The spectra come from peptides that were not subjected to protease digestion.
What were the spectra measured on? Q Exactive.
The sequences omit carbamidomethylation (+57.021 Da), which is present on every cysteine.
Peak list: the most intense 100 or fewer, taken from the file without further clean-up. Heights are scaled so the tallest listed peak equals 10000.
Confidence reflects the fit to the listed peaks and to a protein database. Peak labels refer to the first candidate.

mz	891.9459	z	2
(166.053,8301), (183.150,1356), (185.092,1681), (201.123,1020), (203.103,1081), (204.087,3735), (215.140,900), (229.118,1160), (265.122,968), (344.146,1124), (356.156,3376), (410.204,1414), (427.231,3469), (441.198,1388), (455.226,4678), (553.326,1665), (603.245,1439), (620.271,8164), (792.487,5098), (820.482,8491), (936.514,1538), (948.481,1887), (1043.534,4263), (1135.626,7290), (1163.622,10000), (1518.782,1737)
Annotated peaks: 166.053 (y1 +M(+15.99)), 265.122 (y2 +V), 620.271 (y6), 1043.534 (y10), 229.118 (b2 +LD), 344.146 (b3 +D), 441.198 (b4 +P), 1163.622 (b10), 1518.782 (b14), 603.245 (y6-NH3), 201.123 (a2), 1135.626 (a10), 185.092 (int PS), 356.156 (int PSNG), 455.226 (int PSNGV), 553.326 (int PIWR)
Putative peptide: LDDPIWRGPLPSNGVM(+15.99)
Posterior probability: 0.90
PTMs: oxidation on M16
Calculated mass: 1781.8771 Da
Intensity explained: 67%
From protein: Cytoplasmic FMR1-interacting protein 1 (Cyfip1, Q7TMB8)
Residues: 1104-1119
Species: Mus musculus
Measured neutral mass: 1781.877 Da